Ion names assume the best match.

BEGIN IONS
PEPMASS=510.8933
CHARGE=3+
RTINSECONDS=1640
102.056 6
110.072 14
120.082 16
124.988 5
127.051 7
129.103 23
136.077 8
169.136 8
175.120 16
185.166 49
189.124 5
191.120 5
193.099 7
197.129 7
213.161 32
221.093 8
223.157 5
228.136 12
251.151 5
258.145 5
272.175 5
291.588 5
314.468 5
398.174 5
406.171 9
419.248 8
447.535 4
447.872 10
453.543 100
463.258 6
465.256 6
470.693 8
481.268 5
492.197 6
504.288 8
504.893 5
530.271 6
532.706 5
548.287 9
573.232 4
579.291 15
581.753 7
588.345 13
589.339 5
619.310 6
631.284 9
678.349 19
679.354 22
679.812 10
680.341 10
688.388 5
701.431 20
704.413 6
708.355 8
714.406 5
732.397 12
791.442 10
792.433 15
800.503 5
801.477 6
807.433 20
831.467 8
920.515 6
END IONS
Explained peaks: 175.120 (y1 +R); 272.175 (y2 +P); 419.248 (y3 +F); 548.287 (y4 +E); 581.753 (y9++); 631.284 (y10++ +V); 679.812 (y11++ +P); 453.543 (y11+++); 530.271 (y4-H2O); 573.232 (y9-NH3++); 504.893 (parent-H2O+++); 102.056 (imm E); 120.082 (imm F)
Interpretation: GDPVVFSQDEFPR and a calcium ion in place of two protons (+37.947 Da), position not fixed by the fragments
Match confidence: weak, 40%
Close rivals: something else [weak, 60%]
Neutral mass: 1529.658 Da

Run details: Material from Acididesulfobacillus acetoxydans was analysed. Conditions of this sample: strain: DSM 29876; material: cells; medium: anoxic basal medium with glycerol and yeast extract; time: mid-exponential phase; treatment: nitrate as electron acceptor (20 mM nitrate). The proteins underwent trypsin digestion. These are HCD spectra acquired on Orbitrap Exploris 480.